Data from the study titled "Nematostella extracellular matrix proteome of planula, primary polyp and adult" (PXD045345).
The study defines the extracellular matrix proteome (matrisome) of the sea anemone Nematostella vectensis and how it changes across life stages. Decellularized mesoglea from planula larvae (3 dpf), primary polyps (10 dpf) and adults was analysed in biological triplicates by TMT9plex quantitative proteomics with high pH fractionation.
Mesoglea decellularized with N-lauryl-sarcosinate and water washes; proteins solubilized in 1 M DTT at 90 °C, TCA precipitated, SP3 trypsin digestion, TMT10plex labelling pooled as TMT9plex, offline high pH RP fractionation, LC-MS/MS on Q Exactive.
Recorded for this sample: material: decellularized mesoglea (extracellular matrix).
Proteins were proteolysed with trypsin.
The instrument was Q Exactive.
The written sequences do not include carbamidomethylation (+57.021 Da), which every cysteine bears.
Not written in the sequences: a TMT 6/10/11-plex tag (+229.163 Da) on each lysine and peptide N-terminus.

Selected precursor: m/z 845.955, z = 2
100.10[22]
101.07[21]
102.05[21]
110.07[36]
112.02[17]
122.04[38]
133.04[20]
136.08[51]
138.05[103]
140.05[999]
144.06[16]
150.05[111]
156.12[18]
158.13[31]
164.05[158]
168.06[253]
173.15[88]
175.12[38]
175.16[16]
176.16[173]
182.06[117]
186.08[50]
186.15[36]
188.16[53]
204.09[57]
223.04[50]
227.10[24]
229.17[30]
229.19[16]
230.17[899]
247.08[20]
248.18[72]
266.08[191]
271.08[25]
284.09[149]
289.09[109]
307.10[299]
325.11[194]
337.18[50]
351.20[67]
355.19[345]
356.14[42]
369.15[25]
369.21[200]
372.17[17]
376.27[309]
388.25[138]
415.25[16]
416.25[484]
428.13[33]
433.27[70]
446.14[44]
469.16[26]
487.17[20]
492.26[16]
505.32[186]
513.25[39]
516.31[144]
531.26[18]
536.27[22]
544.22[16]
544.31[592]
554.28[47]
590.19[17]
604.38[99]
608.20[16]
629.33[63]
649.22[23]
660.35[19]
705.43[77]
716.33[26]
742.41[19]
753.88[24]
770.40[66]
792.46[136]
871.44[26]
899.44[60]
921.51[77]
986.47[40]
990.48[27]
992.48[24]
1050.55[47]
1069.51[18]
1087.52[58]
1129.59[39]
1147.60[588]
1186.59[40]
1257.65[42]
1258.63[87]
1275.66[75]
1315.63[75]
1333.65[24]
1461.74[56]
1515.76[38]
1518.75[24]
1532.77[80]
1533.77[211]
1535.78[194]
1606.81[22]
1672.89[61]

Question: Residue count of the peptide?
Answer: Length: 10 residues.

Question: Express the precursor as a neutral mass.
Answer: Multiplying (m/z − 1.00728) by 2 gives a neutral mass of 1689.895 Da.

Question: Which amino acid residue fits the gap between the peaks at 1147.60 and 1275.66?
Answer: gap=128.06; residue=glutamine (Q); residue mass=128.06

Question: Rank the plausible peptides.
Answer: WQPEESTVEK
Chance of being right: 99%

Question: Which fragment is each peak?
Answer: 376.27: y(1) +K, 505.32: y(2) +E, 604.38: y(3) +V, 705.43: y(4) +T, 792.46: y(5) +S, 921.51: y(6) +E, 1050.55: y(7) +E, 1147.60: y(8) +P, 1275.66: y(9) +Q, 416.25: b(1) +W, 544.31: b(2) +Q, 770.40: b(4) +PE, 899.44: b(5) +E, 986.47: b(6) +S, 1087.52: b(7) +T, 1186.59: b(8) +V, 1315.63: b(9) +E, 1129.59: y(8)-H2O, 1257.65: y(9)-H2O, 1258.63: y(9)-NH3, 629.33: y(9)-H2O++, 1069.51: b(7)-H2O, 388.25: a(1), 516.31: a(2), 742.41: a(4), 871.44: a(5), 356.14: internal PEE, 544.22: internal PEEST, 101.07: imm Q, 102.05: imm E, 230.17: intact tag

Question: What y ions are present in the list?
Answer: y1, y2, y3, y4, y5, y6, y7, y8 and y9.